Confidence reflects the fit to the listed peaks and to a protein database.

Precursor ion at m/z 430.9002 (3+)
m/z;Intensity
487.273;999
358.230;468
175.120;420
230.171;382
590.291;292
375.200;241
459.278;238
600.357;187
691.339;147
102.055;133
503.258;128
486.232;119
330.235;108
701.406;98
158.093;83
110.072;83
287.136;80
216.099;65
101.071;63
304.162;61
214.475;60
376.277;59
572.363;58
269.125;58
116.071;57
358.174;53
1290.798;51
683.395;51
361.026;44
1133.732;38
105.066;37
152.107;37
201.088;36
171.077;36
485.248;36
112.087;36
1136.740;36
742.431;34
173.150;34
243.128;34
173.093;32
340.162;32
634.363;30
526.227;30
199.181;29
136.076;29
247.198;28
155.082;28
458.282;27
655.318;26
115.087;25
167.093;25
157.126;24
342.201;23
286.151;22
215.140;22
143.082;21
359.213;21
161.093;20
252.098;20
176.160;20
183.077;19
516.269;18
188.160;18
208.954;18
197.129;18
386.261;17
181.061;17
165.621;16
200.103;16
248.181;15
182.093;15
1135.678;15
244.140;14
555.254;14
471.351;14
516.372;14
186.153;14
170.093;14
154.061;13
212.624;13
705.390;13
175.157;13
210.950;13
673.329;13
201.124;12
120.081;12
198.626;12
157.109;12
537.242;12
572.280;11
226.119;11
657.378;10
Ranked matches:
- [+229.1629]-QELTSQAER (99%)
Molecular formula: C50[13C]4H92N15[15N]O20
Theoretical neutral mass: 1289.6778 Da
Matched intensity: 76%
Bond coverage: 8 of 8
From protein: Nuclear mitotic apparatus protein 1 (NUMA1, Q14980)
Order not fixed by the main ion series: none
Assigned peaks: 487.27 b2, 358.23 b1, 175.12 y1, 230.17 intact tag, 590.29 y5, 375.20 y3, 459.28 a2, 600.36 b3, 691.34 y6, 102.06 imm E, 503.26 y4, 486.23 y4-NH3, 330.24 a1, 701.41 b4, 158.09 y1-NH3, 287.14 y2-NH3, 216.10 SQ internal, 101.07 imm Q, 304.16 y2, 572.36 a3, 358.17 y3-NH3, 683.40 b4-H2O, 201.09 AE internal, 485.25 y4-H2O, 112.09 imm R-NH3, 243.13 y4-H2O 2+, 173.09 AE-CO internal, 286.15 y2-H2O, 215.14 LT internal, 183.08 AE-H2O internal, 197.13 LT-H2O internal, 200.10 QA internal, 673.33 y6-H2O, 157.11 y1-H2O, 572.28 y5-H2O

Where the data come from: The sample material stems from Homo sapiens. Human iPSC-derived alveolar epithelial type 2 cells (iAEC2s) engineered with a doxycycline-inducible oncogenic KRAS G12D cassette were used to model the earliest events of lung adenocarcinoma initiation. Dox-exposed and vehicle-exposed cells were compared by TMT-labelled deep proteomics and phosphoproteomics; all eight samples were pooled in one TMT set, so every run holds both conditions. Recorded for this sample: strain: iPSC line with NKX2-1 GFP and SFTPC tdTomato reporters; material: iPSC-derived alveolar epithelial type 2 cells; genotype: doxycycline-inducible KRAS G12D in AAVS1; extract: whole proteome; tmt mix: doxycycline vs vehicle. Proteins were proteolysed with trypsin. The peptides were measured on Q Exactive HF-X. Processing: isotope clusters collapsed and converted to charge 1; other peaks left as measured.